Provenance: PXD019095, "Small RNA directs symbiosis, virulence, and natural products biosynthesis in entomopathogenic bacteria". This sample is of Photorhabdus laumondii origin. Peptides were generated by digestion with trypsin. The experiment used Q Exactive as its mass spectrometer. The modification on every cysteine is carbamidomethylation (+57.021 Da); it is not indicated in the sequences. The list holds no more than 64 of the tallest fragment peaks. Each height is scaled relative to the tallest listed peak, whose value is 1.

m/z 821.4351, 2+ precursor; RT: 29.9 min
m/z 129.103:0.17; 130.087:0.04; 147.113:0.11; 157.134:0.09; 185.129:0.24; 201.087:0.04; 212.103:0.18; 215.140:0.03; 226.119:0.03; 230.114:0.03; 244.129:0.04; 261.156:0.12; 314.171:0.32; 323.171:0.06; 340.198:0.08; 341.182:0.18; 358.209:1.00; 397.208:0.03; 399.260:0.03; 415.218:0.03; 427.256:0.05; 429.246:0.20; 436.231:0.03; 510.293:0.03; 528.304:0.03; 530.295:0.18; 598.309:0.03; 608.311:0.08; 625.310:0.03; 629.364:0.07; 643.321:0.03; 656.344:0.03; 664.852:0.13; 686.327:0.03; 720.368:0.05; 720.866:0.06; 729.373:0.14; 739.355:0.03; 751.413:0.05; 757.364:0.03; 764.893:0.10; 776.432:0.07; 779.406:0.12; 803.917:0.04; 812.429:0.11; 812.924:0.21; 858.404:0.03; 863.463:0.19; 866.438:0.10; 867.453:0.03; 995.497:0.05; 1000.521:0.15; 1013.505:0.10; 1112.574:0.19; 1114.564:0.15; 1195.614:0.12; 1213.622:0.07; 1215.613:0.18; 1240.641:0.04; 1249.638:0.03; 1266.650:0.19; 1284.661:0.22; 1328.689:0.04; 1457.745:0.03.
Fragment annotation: 147.113 = y1, 261.156 = y2, 358.209 = y3, 429.246 = y4, 530.295 = y5, 629.364 = y6, 776.432 = y7, 863.463 = y8, 1000.521 = y9, 1114.564 = y10, 1215.613 = y11, 608.311 = y11++, 1328.689 = y12, 664.852 = y12++, 1457.745 = y13, 729.373 = y13++, 764.893 = y14++, 185.129 = b2, 314.171 = b3, 427.256 = b4, 528.304 = b5, 779.406 = b7, 866.438 = b8, 1013.505 = b9, 1112.574 = b10, 1213.622 = b11, 1284.661 = b12, 129.103 = y1-H2O, 130.087 = y1-NH3, 244.129 = y2-NH3, 340.198 = y3-H2O, 341.182 = y3-NH3, 656.344 = y12-NH3++, 720.368 = y13-H2O++, 720.866 = y13-NH3++, 510.293 = b5-H2O, 995.497 = b9-H2O, 1195.614 = b11-H2O, 598.309 = b11-H2O++, 1266.650 = b12-H2O, 157.134 = a2, 399.260 = a4, 751.413 = a7, 812.429 = p-H2O++, 812.924 = p-NH3++, 201.087 = int(AE), 212.103 = int(PN), 215.140 = int(LT), 415.218 = int(AELT), 867.453 = b8 M+1
Rank 1: LAELTNHSFVTAPNK
Estimated probability: 99%
Modified residues: none | Backbone bonds with an ion: 14 of 14 | From protein: Fumarate hydratase class II (fumC, Q7N4H8) | Residues the ladder does not order: none